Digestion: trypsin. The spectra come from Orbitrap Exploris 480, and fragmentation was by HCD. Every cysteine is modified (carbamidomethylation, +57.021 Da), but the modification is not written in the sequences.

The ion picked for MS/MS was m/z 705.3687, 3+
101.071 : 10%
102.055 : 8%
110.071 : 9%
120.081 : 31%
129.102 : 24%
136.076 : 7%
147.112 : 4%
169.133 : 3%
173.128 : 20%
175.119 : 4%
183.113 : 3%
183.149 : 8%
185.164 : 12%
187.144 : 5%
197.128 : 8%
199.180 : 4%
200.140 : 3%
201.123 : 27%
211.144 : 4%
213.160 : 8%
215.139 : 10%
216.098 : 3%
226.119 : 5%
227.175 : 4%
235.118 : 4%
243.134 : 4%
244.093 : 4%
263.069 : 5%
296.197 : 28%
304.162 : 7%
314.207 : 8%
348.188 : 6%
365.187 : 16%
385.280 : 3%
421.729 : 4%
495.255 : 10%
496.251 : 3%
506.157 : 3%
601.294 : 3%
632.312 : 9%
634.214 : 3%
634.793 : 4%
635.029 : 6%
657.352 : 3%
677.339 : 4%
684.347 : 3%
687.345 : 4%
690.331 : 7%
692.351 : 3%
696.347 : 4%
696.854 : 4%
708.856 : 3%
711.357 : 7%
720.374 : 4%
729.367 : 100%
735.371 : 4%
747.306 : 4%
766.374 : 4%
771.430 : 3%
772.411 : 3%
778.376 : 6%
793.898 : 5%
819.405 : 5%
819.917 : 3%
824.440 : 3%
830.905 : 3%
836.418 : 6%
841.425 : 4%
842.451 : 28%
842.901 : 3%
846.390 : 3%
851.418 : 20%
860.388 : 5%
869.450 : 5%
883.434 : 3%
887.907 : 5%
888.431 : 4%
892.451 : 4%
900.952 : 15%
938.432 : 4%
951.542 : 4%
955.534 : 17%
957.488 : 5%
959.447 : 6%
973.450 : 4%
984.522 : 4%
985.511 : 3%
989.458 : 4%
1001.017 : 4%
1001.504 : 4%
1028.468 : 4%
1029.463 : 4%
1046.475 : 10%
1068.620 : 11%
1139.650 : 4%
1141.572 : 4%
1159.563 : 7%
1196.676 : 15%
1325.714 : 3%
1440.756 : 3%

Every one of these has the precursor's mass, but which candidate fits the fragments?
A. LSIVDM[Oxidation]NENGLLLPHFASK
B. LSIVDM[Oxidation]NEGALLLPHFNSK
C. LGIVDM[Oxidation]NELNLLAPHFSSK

Candidate B, LSIVDM[Oxidation]NEGALLLPHFNSK.

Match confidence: almost certain
Labelled peaks:
729.367	y6+
120.081	F immonium
842.451	y7+
296.197	b3-H2O+
201.123	b2+
129.102	y1-H2O+
851.418	y15++
173.128	a2+
955.534	y8+
365.187	y6++
1196.676	y11+
900.952	y16++
185.164	internal IV-CO
1068.620	y9+
1046.475	b10+
495.255	y4+
632.312	y5+
110.071	H immonium
183.149	internal LP-CO
314.207	b3+
213.160	internal IV
102.055	E immonium
711.357	y6-H2O+
1159.563	b11+
348.188	y3+
793.898	y14++
957.488	y17++
263.069	internal DM[Oxidation]
199.180	internal LL-CO
147.112	y1+
1029.463	b10-NH3+
211.144	internal LP
244.093	internal NE
1001.017	y18++
720.374	y13++
1028.468	b10-H2O+
227.175	internal LL
1139.650	y10+
235.118	internal PH
421.729	y7++
183.113	b2-H2O+
824.440	y7-H2O+
842.901	y15-NH3++
1325.714	y12+
506.157	internal DM[Oxidation]NE
216.098	internal NE-CO